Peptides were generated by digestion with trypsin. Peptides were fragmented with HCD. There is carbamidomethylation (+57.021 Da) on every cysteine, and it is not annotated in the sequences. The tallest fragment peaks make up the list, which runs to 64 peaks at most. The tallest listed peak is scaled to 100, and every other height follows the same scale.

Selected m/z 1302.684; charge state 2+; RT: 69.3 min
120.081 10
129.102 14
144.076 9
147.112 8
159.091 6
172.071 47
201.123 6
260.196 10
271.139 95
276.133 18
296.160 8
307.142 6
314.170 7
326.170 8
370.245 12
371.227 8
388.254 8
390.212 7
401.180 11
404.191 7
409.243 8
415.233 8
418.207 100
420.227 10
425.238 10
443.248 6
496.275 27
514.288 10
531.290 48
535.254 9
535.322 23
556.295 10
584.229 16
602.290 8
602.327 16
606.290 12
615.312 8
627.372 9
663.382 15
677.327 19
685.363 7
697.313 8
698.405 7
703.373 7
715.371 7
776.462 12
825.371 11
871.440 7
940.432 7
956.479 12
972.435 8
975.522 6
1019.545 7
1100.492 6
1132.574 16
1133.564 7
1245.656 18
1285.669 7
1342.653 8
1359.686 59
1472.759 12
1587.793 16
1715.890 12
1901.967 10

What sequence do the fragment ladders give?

At charge 2+, a precursor m/z of 1302.684 gives a neutral mass of 2603.353 Da.

y ions, from the C-terminus, starting at water plus a proton (19.018):
y1 147.112: +128.094 = K
y2 260.196: +113.084 = L/I
y3 388.254: +128.058 = Q
y4 535.322: +147.068 = F
y5 663.382: +128.060 = Q
y6 776.462: +113.080 = L/I
y8 1019.545: +243.083 = a mass that would fit D + Q, or E + N, or G + W
y ion 1359.686: +340.141 = an unresolved gap
y ion 1472.759: +113.073 = L/I
y ion 1587.793: +115.034 = D
y ion 1715.890: +128.097 = K
y ion 1901.967: +186.077 = W
How far from the last y ion to MH+? 702.39 = an unresolved gap

For the b series, read from the N-terminus and start from a proton (1.007):
b ion 172.071: +171.064 = a mass that would fit G + N
b ion 271.139: +99.068 = V
b ion 418.207: +147.068 = F
b ion 531.290: +113.083 = L/I
b ion 602.327: +71.037 = A
b ion 703.373: +101.046 = T
b ion 1132.574: +429.201 = an unresolved gap
b ion 1245.656: +113.082 = L/I

These singly charged ions give only part of the sequence: (171.064 Da)VFLATWKDL(340.141 Da)(243.083 Da)LQFQLK. I and L are not distinguished.

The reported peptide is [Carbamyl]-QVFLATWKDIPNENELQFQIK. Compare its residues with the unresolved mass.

[Carbamyl]-Q weighs 171.064, for the gap of 171.064.
PNE weighs 340.138, for the gap of 340.141.
NE weighs 243.086, for the gap of 243.083.
Calculated mass 2603.338 Da; observed 2603.353 Da.

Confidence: 0.99
Fragment matches: immonium F (120.081), y1-H2O (129.102), a1 (144.076), y1 (147.112), immonium W (159.091), b1 (172.071), y2 (260.196), b2 (271.139), int(QF) (276.133), int(DIP) (326.170), y3-H2O (370.245), y3-NH3 (371.227), y3 (388.254), a3 (390.212), b3-NH3 (401.180), int(QFQ) (404.191), b3 (418.207), b4 (531.290), y4 (535.322), int(PNENE) (584.229), b5 (602.327), y5 (663.382), b6-H2O (685.363), int(PNENEL) (697.313), b6 (703.373), y6 (776.462), b7-H2O (871.440), y8 (1019.545), b9 (1132.574), b10 (1245.656), y11-NH3 (1342.653), y11 (1359.686), y12 (1472.759), y13 (1587.793), y14 (1715.890), y15 (1901.967)